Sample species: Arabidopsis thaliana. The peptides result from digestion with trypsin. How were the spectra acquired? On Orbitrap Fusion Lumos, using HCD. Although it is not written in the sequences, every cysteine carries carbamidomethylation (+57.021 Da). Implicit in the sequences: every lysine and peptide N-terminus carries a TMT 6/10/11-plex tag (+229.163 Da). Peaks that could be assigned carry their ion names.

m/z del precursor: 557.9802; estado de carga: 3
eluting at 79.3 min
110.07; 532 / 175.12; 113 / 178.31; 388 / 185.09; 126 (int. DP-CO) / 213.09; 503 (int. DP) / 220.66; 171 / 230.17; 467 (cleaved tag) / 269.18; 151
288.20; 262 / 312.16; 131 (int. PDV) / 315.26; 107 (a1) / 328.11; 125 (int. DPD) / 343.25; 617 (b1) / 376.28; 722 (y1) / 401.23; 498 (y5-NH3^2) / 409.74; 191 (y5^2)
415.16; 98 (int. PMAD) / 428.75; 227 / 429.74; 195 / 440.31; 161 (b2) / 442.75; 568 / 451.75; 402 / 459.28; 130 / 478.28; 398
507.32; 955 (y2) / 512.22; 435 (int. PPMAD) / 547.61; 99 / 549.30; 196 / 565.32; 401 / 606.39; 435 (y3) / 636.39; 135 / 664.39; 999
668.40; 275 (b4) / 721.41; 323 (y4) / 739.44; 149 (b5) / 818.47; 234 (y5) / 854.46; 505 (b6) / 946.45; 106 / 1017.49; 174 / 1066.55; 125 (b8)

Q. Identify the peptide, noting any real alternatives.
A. LPPMADPDVMK
Certainty: 99%

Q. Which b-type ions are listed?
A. b1, b2, b4, b5, b6 and b8.

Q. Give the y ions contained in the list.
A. y1, y2, y3, y4 and y5.

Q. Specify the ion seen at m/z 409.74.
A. The peak at m/z 409.74 comes from y5^2, that is, the last 5 residues (PDVMK), charge 2+.